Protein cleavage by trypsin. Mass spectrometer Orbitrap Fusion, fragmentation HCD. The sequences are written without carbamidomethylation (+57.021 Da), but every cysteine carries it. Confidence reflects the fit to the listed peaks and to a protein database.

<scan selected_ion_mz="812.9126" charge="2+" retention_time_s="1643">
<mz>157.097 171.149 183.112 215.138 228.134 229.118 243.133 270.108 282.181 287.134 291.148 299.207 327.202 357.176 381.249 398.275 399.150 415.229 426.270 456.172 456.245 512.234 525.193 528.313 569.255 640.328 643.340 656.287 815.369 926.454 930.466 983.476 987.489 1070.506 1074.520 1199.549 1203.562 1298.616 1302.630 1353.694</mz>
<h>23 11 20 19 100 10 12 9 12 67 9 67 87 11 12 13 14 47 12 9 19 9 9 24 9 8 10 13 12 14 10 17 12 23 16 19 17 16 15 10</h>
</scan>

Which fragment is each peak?
y3 = 287.134 | y4 = 415.229 | y5 = 528.313 | y6 = 643.340 | y9 = 926.454 | y10 = 983.476 | y11 = 1070.506 | y12 = 1199.549 | y13 = 1298.616 | b2 = 157.097 | b3 = 228.134 | b4 = 327.202 | b5 = 426.270 | y3-17 = 270.108 | a4 = 299.207 | a5 = 398.275 | int(VE) = 229.118 | int(PDAD) = 399.150 | int(PDADI) = 512.234 | int(PDADIK) = 640.328

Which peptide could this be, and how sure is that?
VGAVVESGPDADIKPGN, 99%